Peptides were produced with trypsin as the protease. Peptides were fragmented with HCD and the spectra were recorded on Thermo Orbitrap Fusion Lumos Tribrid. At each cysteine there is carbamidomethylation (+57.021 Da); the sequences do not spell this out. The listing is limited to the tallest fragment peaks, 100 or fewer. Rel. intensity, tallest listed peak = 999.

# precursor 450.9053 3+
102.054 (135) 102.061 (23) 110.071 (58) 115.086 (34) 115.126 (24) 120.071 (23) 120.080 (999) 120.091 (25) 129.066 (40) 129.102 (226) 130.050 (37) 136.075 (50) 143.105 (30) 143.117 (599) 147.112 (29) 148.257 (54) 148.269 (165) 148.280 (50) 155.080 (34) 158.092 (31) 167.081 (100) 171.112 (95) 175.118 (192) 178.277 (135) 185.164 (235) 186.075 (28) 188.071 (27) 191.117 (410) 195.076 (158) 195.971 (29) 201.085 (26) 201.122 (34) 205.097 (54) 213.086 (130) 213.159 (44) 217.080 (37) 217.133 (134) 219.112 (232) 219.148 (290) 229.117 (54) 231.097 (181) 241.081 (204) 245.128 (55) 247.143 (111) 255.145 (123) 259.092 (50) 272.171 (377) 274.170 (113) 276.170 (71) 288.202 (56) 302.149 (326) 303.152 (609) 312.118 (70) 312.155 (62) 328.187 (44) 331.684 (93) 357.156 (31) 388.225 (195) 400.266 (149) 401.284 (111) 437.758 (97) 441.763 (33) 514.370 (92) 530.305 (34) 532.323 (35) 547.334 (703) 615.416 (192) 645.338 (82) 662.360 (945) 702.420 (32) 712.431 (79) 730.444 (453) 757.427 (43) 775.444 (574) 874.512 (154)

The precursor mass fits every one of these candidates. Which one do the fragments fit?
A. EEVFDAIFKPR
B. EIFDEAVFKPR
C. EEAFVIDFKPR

(C)

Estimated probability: 99%
Explained peaks: 120.08 immonium F, 662.36 y5, 547.33 y4, 775.44 y6, 191.12 internal AF-CO, 272.17 y2, 219.15 internal FV-CO, 185.16 internal VI-CO, 219.11 internal AF, 241.08 b2-H2O, 388.23 y6++, 175.12 y1, 231.10 a2, 874.51 y7, 400.27 y3, 102.05 a1, 255.15 y2-NH3, 274.17 y4++, 247.14 internal FV, 437.76 y7++, 331.68 y5++, 645.34 y5-NH3, 276.17 internal FK, 312.12 b3-H2O, 229.12 internal ID, 259.09 b2, 213.16 internal VI, 328.19 internal VID, 757.43 y6-H2O, 201.12 internal ID-CO, 530.31 y4-NH3, 158.09 y1-NH3, 201.09 internal EA